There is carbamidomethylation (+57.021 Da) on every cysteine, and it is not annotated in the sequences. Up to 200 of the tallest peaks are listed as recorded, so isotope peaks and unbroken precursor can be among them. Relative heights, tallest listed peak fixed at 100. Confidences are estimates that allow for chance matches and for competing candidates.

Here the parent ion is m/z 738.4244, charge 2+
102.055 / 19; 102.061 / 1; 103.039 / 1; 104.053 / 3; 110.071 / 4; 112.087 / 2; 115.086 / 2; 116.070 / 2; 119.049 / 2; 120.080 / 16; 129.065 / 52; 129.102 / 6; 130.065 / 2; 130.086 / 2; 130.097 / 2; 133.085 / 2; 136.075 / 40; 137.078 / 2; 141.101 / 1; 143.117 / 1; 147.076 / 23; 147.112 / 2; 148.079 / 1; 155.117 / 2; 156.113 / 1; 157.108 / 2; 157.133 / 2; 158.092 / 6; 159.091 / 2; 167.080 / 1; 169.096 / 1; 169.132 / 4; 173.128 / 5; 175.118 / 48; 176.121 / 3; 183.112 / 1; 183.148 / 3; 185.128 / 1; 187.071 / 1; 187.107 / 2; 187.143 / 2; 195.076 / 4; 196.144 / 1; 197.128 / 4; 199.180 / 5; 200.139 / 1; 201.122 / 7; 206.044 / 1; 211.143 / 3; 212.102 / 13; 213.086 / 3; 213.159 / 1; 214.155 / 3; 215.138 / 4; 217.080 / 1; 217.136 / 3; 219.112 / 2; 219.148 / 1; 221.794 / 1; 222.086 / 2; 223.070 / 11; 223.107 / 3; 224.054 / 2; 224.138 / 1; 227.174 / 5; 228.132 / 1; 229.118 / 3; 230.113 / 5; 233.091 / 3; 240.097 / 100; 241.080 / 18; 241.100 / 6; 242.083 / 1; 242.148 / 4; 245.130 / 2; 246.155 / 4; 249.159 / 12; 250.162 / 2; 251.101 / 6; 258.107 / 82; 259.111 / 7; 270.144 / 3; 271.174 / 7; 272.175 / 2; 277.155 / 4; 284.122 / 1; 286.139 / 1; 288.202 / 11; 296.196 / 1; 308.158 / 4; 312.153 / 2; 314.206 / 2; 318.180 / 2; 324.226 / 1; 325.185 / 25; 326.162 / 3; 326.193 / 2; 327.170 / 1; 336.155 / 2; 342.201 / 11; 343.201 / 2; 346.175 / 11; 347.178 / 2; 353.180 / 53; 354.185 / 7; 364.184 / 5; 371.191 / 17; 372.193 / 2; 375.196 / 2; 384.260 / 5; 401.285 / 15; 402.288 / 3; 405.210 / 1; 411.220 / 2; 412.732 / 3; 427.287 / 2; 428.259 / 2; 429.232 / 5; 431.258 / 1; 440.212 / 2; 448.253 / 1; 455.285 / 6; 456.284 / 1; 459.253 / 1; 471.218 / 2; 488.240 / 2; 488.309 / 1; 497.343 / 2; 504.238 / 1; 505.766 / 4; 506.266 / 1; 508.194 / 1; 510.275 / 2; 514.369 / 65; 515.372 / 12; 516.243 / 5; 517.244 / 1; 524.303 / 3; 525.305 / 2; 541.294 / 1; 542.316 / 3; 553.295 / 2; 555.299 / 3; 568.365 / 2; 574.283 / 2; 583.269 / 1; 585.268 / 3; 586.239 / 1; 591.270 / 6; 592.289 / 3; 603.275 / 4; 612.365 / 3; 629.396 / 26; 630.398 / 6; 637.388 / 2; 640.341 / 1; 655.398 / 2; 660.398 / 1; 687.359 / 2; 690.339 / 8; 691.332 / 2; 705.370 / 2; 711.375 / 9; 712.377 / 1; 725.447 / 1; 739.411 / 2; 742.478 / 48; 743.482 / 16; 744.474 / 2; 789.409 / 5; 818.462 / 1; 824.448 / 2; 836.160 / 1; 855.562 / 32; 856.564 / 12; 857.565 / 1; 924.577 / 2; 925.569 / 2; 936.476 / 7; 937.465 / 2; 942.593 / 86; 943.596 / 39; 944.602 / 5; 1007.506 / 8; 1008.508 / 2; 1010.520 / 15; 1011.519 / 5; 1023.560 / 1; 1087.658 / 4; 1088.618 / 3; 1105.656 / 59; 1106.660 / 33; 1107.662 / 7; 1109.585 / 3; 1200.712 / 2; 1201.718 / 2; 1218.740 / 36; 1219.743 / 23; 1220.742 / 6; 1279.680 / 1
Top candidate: EQLYSILDILIR, probability 99%
Formula: C68H114N16O20
Monoisotopic mass: 1474.8395 Da
Error: -3.6 ppm
Bonds covered: 10 of 11
Observed mass: 1474.834 Da
Fragment assignments:
y(1) +R	175.118
y(2) +I	288.202
y(3) +L	401.285
y(4) +I	514.369
y(5) +D	629.396
y(6) +L	742.478
y(7) +I	855.562
y(8) +S	942.593
y(9) +Y	1105.656
y(10) +L	1218.740
b(2) +EQ	258.107
b(3) +L	371.191
y(1)-H2O	157.108
y(1)-NH3	158.092
y(2)-NH3	271.174
y(3)-NH3	384.260
y(4)-NH3	497.343
y(5)-NH3	612.365
y(6)-NH3	725.447
y(8)-H2O	924.577
y(8)-NH3	925.569
b(2)-H2O	240.097
b(2)-NH3	241.080
b(3)-H2O	353.180
b(4)-H2O	516.243
b(5)-H2O	603.275
a(1)	102.055
a(2)	230.113
SI-CO internal	173.128
SI-H2O internal	183.112
IL-CO internal	199.180
SI internal	201.122
QL-CO internal	214.155
YS-CO internal	223.107
IL internal	227.174
LD internal	229.118
YS-H2O internal	233.091
QL internal	242.148
LY-CO internal	249.159
YS internal	251.101
LY internal	277.155
SIL-H2O internal	296.196
SIL internal	314.206
ILD internal	342.201
LYS-H2O internal	346.175
LYS internal	364.184
QLY internal	405.210
SILD internal	429.232
ILDI internal	455.285
imm. R-NH3	112.087
imm. Y	136.075
imm. Y isotope	137.078
y(1) isotope	176.121
b(2)-H2O isotope	241.100
b(2)-NH3 isotope	242.083
LY-CO internal isotope	250.162
b(2) isotope	259.111
y(2)-NH3 isotope	272.175
ILD internal isotope	343.201
LYS-H2O internal isotope	347.178
b(3)-H2O isotope	354.185
b(3) isotope	372.193
y(3) isotope	402.288
ILDI internal isotope	456.284
y(4) isotope	515.372
b(4)-H2O isotope	517.244
y(5) isotope	630.398
y(6) isotope	743.482
y(7) isotope	856.564
y(7) 2nd isotope	857.565
y(8) isotope	943.596
y(8) 2nd isotope	944.602
y(9) isotope	1106.660
y(9) 2nd isotope	1107.662
y(10) isotope	1219.743
y(10) 2nd isotope	1220.742

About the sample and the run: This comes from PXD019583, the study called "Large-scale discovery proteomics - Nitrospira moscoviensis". Sample origin: Nitrospira moscoviensis. Sample conditions: run type: fraction series; strain: M-1; genome: NZ_CP011801.1; material: cells; medium: NOB mineral salts medium with nitrite; setting: membrane bioreactor, steady state; extract: soluble protein fraction, high pH reversed-phase fractionated; fraction: high pH fraction 8. Digestion of the proteins employed trypsin. The instrument in this experiment was Q Exactive.